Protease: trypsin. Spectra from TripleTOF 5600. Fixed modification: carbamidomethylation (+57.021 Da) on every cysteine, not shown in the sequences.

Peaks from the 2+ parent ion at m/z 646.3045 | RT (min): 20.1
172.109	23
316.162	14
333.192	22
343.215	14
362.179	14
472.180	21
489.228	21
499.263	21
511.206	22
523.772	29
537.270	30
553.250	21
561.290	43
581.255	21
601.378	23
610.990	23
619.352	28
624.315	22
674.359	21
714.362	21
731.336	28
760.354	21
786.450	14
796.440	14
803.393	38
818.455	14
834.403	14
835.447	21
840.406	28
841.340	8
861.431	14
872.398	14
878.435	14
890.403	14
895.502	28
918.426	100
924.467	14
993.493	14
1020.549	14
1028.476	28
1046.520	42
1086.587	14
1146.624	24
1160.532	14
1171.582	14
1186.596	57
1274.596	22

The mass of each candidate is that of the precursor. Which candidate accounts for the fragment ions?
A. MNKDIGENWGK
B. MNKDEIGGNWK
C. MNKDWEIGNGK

B

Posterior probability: 0.99
Identified fragments: 316.162: y(2)-17, 333.192: y(2), 472.180: b(4)-17, 489.228: b(4), 523.772: y(9)^2, 561.290: y(5), 674.359: y(6), 731.336: b(6), 803.393: y(7), 918.426: y(8), 1028.476: y(9)-18, 1046.520: y(9), 1160.532: y(10)